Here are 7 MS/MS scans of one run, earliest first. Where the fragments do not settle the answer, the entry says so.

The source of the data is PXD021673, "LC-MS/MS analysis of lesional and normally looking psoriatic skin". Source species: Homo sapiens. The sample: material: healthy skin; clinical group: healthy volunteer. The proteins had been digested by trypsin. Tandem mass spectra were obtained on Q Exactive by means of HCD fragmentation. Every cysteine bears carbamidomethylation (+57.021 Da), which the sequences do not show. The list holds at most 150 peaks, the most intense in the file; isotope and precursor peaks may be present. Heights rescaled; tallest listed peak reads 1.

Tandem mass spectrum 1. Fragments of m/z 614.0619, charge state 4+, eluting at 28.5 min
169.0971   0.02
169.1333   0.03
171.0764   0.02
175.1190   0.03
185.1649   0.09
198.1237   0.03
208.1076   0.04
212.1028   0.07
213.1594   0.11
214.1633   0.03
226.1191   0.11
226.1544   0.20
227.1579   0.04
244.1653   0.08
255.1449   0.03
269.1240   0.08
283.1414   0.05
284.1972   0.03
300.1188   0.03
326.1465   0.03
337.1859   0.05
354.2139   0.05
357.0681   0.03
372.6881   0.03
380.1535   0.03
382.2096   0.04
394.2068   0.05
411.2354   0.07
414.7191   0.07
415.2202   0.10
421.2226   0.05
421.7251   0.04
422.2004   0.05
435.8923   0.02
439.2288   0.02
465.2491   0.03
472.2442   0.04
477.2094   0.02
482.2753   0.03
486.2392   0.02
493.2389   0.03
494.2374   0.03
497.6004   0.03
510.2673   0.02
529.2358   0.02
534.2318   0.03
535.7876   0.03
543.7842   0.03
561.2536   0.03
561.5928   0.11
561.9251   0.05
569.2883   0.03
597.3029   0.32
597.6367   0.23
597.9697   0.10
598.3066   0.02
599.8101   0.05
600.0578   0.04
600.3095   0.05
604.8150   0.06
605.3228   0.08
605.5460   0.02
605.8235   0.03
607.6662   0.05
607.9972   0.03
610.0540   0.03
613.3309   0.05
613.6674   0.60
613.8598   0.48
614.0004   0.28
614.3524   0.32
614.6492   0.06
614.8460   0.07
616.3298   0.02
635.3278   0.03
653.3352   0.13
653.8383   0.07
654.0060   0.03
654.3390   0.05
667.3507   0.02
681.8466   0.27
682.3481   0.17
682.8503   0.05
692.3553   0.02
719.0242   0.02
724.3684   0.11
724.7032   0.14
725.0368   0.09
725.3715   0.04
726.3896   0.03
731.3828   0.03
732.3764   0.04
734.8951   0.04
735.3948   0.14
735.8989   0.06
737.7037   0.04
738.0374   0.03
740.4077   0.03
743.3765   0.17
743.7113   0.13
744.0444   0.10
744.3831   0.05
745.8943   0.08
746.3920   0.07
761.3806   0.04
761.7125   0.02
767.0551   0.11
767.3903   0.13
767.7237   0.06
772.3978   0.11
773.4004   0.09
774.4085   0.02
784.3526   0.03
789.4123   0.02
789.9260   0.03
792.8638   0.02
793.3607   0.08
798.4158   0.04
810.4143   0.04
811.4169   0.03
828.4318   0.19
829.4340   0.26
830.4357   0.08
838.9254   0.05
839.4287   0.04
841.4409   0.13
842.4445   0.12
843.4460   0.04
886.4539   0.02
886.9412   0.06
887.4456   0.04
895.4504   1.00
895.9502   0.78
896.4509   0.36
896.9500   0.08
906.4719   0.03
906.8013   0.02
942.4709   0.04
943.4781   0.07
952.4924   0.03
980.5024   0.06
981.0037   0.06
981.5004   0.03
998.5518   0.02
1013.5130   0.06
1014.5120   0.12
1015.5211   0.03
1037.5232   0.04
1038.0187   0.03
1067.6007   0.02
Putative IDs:
- GPAGPNGIP(ox)GEKGPAGERGAP(ox)GPAGPR, 0.60
- GPAGPNGIP(ox)GEKGPAGERGAPGP(ox)AGPR, 0.10
- anything else, 0.30
Peak labels, assuming the first: 169.0971 (internal PA), 171.0764 (internal P(ox)G), 175.1190 (y1), 198.1237 (a3), 208.1076 (b3-H2O), 212.1028 (internal PN), 226.1191 (b3), 255.1449 (y2-NH3), 269.1240 (internal GPN), 283.1414 (b4), 300.1188 (internal P(ox)GE), 326.1465 (internal GPNG), 354.2139 (internal KGPA), 382.2096 (internal PNGI), 435.8923 (y14^3), 477.2094 (b6-NH3), 493.2389 (internal P(ox)GPAGP), 494.2374 (internal PAGPNG), 497.6004 (y16^3), 534.2318 (b7-NH3), 569.2883 (y12^2), 597.3029 (y19^3), 597.6367 (y19^3+i), 597.9697 (y19^3+2i), 598.3066 (y19^3+3i), 599.8101 (y26^4), 600.0578 (y26^4+i), 600.3095 (y26^4+2i), 604.8150 (y13^2), 653.3352 (y14^2), 653.8383 (y14^2+i), 654.0060 (y21^3), 654.3390 (y21^3+i), 667.3507 (y7), 681.8466 (y15^2), 682.3481 (y15^2+i), 682.8503 (y15^2+2i), 724.3684 (y23^3), 724.7032 (y23^3+i), 725.0368 (y23^3+2i), 725.3715 (y23^3+3i), 743.3765 (y24^3), 743.7113 (y24^3+i), 744.0444 (y24^3+2i), 744.3831 (y24^3+3i), 745.8943 (y16^2), 746.3920 (y16^2+i), 767.0551 (y25^3), 767.3903 (y25^3+i), 767.7237 (y25^3+2i), 810.4143 (y17^2), 838.9254 (y18^2), 839.4287 (y18^2+i), 886.9412 (y19-NH3^2), 887.4456 (y19-NH3^2+i), 895.4504 (y19^2), 895.9502 (y19^2+i), 896.4509 (y19^2+2i), 896.9500 (y19^2+3i), 943.4781 (y20-NH3^2), 980.5024 (y21^2), 981.0037 (y21^2+i), 981.5004 (y21^2+2i), 1037.5232 (y22^2), 1038.0187 (y22^2+i)

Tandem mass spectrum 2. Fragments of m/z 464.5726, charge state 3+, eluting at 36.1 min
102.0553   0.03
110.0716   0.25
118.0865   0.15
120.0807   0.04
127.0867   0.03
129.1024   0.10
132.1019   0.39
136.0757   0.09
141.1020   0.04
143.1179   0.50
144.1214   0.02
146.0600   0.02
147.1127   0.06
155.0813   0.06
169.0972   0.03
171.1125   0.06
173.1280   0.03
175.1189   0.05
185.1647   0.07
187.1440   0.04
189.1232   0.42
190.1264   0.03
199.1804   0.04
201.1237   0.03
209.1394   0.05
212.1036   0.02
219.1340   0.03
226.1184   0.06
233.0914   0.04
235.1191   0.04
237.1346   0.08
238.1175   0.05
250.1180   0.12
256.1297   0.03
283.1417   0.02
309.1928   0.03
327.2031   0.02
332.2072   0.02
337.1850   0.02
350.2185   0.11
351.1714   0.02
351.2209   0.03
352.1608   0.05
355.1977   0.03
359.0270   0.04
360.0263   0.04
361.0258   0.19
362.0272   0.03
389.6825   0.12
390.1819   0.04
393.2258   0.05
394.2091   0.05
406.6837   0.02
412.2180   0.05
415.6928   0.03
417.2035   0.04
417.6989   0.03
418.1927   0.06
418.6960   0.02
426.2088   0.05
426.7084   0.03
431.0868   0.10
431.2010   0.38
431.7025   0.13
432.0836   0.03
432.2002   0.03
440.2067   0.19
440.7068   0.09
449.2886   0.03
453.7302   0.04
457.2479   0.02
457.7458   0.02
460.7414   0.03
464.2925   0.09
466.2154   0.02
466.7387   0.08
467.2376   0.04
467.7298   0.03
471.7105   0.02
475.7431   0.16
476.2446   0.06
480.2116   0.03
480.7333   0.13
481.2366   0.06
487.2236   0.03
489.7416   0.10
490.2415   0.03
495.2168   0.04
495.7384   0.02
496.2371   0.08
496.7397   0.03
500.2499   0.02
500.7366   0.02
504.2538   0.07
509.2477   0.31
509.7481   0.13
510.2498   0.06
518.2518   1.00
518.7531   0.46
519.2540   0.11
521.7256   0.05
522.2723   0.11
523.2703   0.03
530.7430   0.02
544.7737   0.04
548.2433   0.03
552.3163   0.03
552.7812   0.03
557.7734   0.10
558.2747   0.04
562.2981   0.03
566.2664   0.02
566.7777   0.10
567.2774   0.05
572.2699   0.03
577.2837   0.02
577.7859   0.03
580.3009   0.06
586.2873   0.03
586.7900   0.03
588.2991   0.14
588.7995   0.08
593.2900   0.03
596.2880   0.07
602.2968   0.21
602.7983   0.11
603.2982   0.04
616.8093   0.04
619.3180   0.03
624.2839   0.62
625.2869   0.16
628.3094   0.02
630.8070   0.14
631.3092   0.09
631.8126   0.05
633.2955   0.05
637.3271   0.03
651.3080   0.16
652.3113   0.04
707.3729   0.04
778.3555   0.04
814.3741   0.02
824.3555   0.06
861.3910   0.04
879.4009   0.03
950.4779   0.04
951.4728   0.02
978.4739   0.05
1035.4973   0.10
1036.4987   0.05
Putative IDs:
- DGRTGHPGTVGPAGI, 0.99
Peak labels: 110.0716 (immonium H), 127.0867 (internal PG-CO), 132.1019 (y1), 141.1020 (internal PA-CO), 155.0813 (internal PG), 169.0972 (internal PA), 171.1125 (y2-H2O), 173.1280 (internal TV-CO), 189.1232 (y2), 190.1264 (y2+i), 201.1237 (internal TV), 226.1184 (internal GPA), 235.1191 (internal HP), 238.1175 (internal PGT-H2O), 256.1297 (internal PGT), 283.1417 (internal GPAG), 355.1977 (internal PGTV), 389.6825 (b8^2), 390.1819 (b8^2+i), 412.2180 (internal PGTVG), 431.2010 (b9-H2O^2), 431.7025 (b9-H2O^2+i), 432.2002 (b9-H2O^2+2i), 440.2067 (b9^2), 440.7068 (b9^2+i), 480.7333 (b10-H2O^2), 481.2366 (b10-H2O^2+i), 487.2236 (b5), 489.7416 (b10^2), 490.2415 (b10^2+i), 509.2477 (b11-H2O^2), 509.7481 (b11-H2O^2+i), 510.2498 (b11-H2O^2+2i), 518.2518 (b11^2), 518.7531 (b11^2+i), 519.2540 (b11^2+2i), 557.7734 (b12-H2O^2), 558.2747 (b12-H2O^2+i), 566.7777 (b12^2), 567.2774 (b12^2+i), 593.2900 (b13-H2O^2), 596.2880 (a6), 602.2968 (b13^2), 602.7983 (b13^2+i), 603.2982 (b13^2+2i), 624.2839 (b6), 625.2869 (b6+i), 630.8070 (b14^2), 631.3092 (b14^2+i), 631.8126 (b14^2+2i), 778.3555 (b8), 861.3910 (b9-H2O), 879.4009 (b9), 950.4779 (a10), 951.4728 (a10+i), 978.4739 (b10), 1035.4973 (b11), 1036.4987 (b11+i)

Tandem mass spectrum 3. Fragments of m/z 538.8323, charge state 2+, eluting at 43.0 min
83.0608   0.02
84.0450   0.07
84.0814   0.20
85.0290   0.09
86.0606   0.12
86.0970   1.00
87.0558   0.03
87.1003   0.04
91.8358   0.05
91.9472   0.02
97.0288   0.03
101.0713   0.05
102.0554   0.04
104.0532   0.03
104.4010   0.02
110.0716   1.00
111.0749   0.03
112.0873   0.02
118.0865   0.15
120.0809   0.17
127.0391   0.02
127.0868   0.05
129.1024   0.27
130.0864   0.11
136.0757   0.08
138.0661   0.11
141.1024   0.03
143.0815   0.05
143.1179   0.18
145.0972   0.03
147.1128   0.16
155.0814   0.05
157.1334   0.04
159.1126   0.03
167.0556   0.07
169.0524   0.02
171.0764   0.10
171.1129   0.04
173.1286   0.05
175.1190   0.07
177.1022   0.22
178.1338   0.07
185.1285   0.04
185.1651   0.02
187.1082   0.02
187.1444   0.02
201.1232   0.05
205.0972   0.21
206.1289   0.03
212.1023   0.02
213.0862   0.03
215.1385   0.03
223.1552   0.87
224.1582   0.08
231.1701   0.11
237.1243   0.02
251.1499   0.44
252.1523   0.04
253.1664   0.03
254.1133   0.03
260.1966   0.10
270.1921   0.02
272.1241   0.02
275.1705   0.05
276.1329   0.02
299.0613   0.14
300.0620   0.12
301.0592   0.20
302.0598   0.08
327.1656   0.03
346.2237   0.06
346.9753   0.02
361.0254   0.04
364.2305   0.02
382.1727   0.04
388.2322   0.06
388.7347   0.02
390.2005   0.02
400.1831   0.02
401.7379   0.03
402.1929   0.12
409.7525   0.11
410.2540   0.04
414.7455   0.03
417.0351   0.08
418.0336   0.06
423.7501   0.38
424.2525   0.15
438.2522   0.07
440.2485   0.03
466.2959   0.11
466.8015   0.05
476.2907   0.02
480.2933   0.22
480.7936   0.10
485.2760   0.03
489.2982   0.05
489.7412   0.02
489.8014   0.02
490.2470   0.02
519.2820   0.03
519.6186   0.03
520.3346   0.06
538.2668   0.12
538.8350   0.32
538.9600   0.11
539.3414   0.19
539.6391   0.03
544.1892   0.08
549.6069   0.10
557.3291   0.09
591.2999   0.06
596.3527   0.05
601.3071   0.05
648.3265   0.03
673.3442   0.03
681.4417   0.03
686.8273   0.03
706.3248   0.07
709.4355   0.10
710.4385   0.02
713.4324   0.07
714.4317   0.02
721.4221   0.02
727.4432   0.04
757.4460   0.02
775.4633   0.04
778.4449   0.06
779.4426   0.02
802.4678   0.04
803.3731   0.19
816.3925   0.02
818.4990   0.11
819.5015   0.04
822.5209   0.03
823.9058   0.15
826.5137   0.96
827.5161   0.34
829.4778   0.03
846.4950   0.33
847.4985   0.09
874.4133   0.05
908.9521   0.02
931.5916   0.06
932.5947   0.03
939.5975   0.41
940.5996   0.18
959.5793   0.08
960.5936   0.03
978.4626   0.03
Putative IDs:
- HILRPGTALV, 0.99
Peak labels: 86.0970 (immonium L/I), 87.1003 (immonium L/I+i), 110.0716 (immonium H), 111.0749 (immonium H+i), 112.0873 (immonium R-NH3), 118.0865 (y1), 127.0868 (internal PG-CO), 155.0814 (internal PG), 157.1334 (internal AL-CO), 185.1285 (internal AL), 223.1552 (a2), 224.1582 (a2+i), 231.1701 (y2), 251.1499 (b2), 252.1523 (b2+i), 270.1921 (internal LR), 327.1656 (internal PGTA), 346.2237 (b3-H2O), 364.2305 (b3), 388.2322 (b7^2), 388.7347 (b7^2+i), 414.7455 (b8-H2O^2), 423.7501 (b8^2), 424.2525 (b8^2+i), 440.2485 (internal PGTAL), 480.2933 (b9^2), 480.7936 (b9^2+i), 520.3346 (b4), 538.8350 (prec^2), 539.3414 (prec^2+i), 557.3291 (y6), 713.4324 (y7), 714.4317 (y7+i), 757.4460 (b7-H2O), 775.4633 (b7), 818.4990 (a8), 819.5015 (a8+i), 826.5137 (y8), 827.5161 (y8+i), 846.4950 (b8), 847.4985 (b8+i), 939.5975 (y9), 940.5996 (y9+i), 959.5793 (b9)

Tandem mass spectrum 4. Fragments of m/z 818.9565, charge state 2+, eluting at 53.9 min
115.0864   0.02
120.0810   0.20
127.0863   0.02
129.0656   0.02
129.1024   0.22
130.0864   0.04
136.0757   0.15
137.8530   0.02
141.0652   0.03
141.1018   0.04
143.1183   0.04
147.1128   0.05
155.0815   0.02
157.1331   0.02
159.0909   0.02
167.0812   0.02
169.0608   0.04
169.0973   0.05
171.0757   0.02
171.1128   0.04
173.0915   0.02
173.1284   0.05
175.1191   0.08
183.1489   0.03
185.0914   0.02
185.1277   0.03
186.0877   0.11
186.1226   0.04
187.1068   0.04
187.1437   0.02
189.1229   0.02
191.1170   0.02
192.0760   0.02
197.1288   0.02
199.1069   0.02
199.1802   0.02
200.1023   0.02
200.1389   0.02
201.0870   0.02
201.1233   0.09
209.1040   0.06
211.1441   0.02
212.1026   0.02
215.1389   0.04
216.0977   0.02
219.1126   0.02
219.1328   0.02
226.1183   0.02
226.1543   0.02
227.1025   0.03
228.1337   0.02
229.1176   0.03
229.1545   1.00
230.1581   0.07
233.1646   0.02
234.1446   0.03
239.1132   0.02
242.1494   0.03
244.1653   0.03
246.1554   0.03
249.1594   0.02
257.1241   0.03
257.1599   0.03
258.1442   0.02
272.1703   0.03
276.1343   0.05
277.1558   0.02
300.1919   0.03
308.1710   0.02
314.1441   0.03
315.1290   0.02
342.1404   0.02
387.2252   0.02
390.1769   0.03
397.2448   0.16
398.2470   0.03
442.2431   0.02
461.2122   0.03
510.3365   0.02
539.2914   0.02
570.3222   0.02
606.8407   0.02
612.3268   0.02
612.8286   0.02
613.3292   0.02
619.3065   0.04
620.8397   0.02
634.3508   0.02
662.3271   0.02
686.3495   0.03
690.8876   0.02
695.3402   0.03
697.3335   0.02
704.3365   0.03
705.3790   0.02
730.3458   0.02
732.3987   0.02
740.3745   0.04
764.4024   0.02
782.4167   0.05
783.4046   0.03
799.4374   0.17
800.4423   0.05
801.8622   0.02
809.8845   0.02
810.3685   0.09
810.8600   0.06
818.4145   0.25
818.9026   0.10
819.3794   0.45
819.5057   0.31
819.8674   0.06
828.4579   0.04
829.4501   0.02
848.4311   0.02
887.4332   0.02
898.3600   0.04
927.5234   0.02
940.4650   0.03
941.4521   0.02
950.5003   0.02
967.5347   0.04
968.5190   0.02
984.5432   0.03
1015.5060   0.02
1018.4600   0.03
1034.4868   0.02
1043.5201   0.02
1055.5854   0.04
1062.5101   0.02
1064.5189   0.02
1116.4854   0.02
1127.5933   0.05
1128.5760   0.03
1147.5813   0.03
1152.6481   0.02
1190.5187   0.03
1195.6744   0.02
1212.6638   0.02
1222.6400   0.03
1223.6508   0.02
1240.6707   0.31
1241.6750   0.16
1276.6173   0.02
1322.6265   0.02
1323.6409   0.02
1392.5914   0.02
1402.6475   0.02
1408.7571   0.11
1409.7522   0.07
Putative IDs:
- ANAGKPKDPTFIPAPI, 0.99
Peak labels: 120.0810 (immonium F), 129.0656 (internal AG), 141.1018 (internal PA-CO), 169.0608 (b2-NH3), 169.0973 (internal PA), 171.1128 (internal PT-CO), 186.0877 (b2), 186.1226 (internal GK), 199.1069 (internal PT), 211.1441 (y2-H2O), 226.1543 (internal KP), 229.1545 (y2), 230.1581 (y2+i), 239.1132 (b3-H2O), 257.1241 (b3), 257.1599 (internal AGK), 300.1919 (y3), 314.1441 (b4), 397.2448 (y4), 398.2470 (y4+i), 442.2431 (b5), 539.2914 (b6), 612.3268 (b12-NH3^2), 612.8286 (b12-NH3^2+i), 613.3292 (b12-NH3^2+2i), 620.8397 (b12^2), 686.3495 (internal PKDPTF), 764.4024 (b8-H2O), 782.4167 (b8), 1127.5933 (b11), 1195.6744 (y11), 1240.6707 (b12), 1241.6750 (b12+i), 1408.7571 (b14), 1409.7522 (b14+i)

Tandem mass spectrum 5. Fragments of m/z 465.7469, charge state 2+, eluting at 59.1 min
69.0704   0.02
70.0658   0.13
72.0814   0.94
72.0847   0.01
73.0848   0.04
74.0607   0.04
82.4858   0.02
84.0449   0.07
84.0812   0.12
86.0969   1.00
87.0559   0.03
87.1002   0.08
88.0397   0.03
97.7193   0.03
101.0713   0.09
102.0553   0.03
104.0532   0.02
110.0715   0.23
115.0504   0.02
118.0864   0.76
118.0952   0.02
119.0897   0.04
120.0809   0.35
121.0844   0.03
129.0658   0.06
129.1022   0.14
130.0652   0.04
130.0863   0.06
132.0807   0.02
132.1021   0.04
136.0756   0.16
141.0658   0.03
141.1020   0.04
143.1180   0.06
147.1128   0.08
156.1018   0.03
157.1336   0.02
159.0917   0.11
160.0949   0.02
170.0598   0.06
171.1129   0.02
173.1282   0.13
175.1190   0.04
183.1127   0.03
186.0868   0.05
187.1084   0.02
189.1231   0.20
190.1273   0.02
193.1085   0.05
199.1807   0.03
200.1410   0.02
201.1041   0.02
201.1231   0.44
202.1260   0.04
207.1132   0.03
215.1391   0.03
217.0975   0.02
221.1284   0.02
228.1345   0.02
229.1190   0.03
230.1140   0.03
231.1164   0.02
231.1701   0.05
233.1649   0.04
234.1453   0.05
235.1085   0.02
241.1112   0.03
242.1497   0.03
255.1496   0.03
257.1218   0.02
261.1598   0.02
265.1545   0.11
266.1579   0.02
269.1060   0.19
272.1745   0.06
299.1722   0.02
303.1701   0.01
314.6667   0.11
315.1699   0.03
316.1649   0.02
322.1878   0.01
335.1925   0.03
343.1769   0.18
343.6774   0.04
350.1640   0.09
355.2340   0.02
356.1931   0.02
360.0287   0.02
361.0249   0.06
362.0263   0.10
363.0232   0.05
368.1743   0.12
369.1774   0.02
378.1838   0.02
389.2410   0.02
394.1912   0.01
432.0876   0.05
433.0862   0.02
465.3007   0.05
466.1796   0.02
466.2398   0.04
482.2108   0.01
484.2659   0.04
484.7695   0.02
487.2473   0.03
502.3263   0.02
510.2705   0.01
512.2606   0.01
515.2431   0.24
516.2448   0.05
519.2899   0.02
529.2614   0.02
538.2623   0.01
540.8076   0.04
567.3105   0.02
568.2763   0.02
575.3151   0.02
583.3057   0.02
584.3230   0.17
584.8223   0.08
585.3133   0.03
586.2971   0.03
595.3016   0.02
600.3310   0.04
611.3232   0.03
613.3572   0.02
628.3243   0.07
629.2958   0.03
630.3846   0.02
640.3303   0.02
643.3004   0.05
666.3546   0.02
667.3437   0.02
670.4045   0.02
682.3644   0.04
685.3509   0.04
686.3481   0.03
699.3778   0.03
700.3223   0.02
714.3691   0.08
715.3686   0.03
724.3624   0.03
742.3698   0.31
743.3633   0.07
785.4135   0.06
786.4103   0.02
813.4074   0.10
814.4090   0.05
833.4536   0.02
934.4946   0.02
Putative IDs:
- HMVFLGGAV, 0.99
Peak labels: 72.0814 (immonium V), 73.0848 (immonium V+i), 86.0969 (immonium L/I), 87.0559 (internal GG-CO), 87.1002 (immonium L/I+i), 101.0713 (internal GA-CO), 104.0532 (immonium M), 110.0715 (immonium H), 115.0504 (internal GG), 118.0864 (y1), 119.0897 (y1+i), 120.0809 (immonium F), 121.0844 (immonium F+i), 129.0658 (internal GA), 171.1129 (y2-H2O), 186.0868 (internal GGA), 189.1231 (y2), 190.1273 (y2+i), 228.1345 (y3-H2O), 231.1164 (internal MV), 233.1649 (internal FL-CO), 241.1112 (a2), 261.1598 (internal FL), 269.1060 (b2), 299.1722 (internal LGGA), 314.6667 (b5^2), 315.1699 (b5^2+i), 343.1769 (b6^2), 343.6774 (b6^2+i), 350.1640 (b3-H2O), 368.1743 (b3), 369.1774 (b3+i), 378.1838 (internal MVF), 487.2473 (a4), 515.2431 (b4), 516.2448 (b4+i), 600.3310 (a5), 628.3243 (b5), 667.3437 (b6-H2O), 685.3509 (b6), 686.3481 (b6+i), 724.3624 (b7-H2O), 742.3698 (b7), 785.4135 (a8), 786.4103 (a8+i), 813.4074 (b8), 814.4090 (b8+i)

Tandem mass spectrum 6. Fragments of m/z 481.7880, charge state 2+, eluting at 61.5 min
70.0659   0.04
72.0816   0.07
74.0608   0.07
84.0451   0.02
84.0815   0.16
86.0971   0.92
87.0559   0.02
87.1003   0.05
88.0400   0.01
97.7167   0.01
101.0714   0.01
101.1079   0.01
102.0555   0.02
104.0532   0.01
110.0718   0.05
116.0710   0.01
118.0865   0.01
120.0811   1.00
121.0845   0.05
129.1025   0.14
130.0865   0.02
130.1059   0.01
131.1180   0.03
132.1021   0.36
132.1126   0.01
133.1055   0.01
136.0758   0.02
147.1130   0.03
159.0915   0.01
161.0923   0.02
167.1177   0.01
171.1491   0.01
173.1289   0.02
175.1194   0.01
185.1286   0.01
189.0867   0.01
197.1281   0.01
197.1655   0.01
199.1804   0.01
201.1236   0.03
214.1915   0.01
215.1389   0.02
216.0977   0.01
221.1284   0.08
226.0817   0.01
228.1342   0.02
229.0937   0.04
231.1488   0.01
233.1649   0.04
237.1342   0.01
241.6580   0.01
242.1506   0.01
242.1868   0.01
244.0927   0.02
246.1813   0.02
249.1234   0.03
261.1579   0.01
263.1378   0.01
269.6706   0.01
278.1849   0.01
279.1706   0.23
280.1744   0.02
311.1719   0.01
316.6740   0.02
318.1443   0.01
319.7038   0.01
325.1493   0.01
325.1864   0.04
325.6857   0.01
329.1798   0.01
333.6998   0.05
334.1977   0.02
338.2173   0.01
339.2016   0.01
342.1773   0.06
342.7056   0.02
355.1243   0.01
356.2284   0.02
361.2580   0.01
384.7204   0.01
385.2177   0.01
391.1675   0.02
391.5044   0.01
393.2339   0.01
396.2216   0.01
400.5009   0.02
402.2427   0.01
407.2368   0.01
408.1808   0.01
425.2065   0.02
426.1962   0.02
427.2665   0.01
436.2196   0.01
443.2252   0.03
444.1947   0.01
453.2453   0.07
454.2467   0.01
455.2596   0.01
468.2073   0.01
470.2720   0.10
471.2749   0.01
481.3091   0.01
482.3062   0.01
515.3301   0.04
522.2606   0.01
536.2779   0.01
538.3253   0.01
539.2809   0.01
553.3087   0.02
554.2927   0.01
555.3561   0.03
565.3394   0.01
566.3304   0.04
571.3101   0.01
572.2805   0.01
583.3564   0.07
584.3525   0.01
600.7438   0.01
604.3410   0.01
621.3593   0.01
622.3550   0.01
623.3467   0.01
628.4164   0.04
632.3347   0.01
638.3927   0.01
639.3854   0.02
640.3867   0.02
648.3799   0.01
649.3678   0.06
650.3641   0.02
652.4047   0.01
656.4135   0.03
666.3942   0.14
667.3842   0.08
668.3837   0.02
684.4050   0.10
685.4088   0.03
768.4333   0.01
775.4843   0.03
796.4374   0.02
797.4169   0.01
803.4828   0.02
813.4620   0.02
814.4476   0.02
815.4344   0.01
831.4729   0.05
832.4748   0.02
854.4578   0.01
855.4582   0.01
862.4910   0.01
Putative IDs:
- KLNNLTFL, 0.99
Peak labels: 74.0608 (immonium T), 84.0815 (immonium K-NH3), 86.0971 (immonium L/I), 87.0559 (immonium N), 87.1003 (immonium L/I+i), 101.1079 (a1), 120.0811 (immonium F), 121.0845 (immonium F+i), 132.1021 (y1), 133.1055 (y1+i), 197.1281 (internal LT-H2O), 214.1915 (a2), 215.1389 (internal LT), 221.1284 (internal TF-CO), 228.1342 (internal LN), 229.0937 (internal NN), 242.1868 (b2), 249.1234 (internal TF), 261.1579 (y2-H2O), 279.1706 (y2), 280.1744 (y2+i), 311.1719 (internal NLT-H2O), 329.1798 (internal NLT), 333.6998 (b6-H2O^2), 338.2173 (b3-H2O), 339.2016 (b3-NH3), 342.1773 (internal LNN), 342.7056 (b6^2), 356.2284 (b3), 407.2368 (b7-H2O^2), 443.2252 (internal NNLT), 453.2453 (b4-NH3), 454.2467 (b4-NH3+i), 455.2596 (internal LNNL), 470.2720 (b4), 471.2749 (b4+i), 566.3304 (b5-NH3), 583.3564 (b5), 656.4135 (a6), 666.3942 (b6-H2O), 667.3842 (b6-NH3), 668.3837 (b6-NH3+i), 684.4050 (b6), 685.4088 (b6+i), 803.4828 (a7), 813.4620 (b7-H2O), 814.4476 (b7-NH3), 831.4729 (b7), 832.4748 (b7+i)

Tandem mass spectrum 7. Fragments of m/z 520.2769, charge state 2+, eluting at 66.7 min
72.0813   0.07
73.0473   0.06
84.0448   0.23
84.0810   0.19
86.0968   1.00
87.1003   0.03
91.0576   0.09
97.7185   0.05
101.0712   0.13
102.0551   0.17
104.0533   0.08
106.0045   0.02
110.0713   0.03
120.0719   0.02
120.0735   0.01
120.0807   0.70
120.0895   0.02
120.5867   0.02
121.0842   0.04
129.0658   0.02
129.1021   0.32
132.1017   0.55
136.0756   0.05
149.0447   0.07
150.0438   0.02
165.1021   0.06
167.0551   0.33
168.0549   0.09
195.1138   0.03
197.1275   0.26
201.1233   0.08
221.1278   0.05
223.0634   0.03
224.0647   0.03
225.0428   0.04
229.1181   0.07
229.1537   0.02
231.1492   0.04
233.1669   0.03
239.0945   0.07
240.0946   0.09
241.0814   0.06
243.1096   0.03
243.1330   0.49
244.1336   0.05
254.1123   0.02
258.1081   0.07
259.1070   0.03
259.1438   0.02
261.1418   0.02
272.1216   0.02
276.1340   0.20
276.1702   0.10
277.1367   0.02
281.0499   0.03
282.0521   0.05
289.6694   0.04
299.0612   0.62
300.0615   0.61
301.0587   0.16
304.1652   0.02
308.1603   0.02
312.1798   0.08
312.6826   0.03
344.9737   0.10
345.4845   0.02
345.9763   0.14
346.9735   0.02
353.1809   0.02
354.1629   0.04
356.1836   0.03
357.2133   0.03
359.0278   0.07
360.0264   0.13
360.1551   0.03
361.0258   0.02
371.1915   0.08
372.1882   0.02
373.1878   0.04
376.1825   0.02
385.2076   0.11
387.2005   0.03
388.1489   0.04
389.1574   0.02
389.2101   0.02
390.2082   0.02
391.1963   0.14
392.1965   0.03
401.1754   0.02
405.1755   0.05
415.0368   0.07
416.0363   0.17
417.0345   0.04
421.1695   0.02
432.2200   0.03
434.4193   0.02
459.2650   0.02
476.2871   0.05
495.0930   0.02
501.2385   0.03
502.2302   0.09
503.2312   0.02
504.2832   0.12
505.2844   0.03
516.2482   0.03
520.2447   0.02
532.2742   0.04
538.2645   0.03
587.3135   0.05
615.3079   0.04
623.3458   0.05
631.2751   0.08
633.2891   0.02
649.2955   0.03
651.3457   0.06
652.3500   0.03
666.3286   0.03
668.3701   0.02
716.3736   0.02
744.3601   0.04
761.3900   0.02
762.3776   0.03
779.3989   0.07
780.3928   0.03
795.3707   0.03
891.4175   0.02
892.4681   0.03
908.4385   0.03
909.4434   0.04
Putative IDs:
- FKDIFQEI, 0.99
Peak labels: 84.0448 (immonium E-H2O), 84.0810 (immonium K-NH3), 86.0968 (immonium L/I), 87.1003 (immonium L/I+i), 101.0712 (immonium Q), 102.0551 (immonium E), 120.0807 (immonium F), 121.0842 (immonium F+i), 132.1017 (y1), 243.1330 (y2-H2O), 244.1336 (y2-H2O+i), 259.1438 (b2-NH3), 261.1418 (y2), 276.1702 (b2), 357.2133 (internal KDI), 371.1915 (y3-H2O), 373.1878 (b3-H2O), 376.1825 (internal DIF), 389.2101 (y3), 390.2082 (b6^2), 391.1963 (b3), 392.1965 (b3+i), 405.1755 (internal FQE), 476.2871 (a4), 504.2832 (b4), 505.2844 (b4+i), 651.3457 (b5), 652.3500 (b5+i), 761.3900 (b6-H2O), 762.3776 (b6-NH3), 779.3989 (b6), 891.4175 (b7-NH3), 892.4681 (y7), 908.4385 (b7)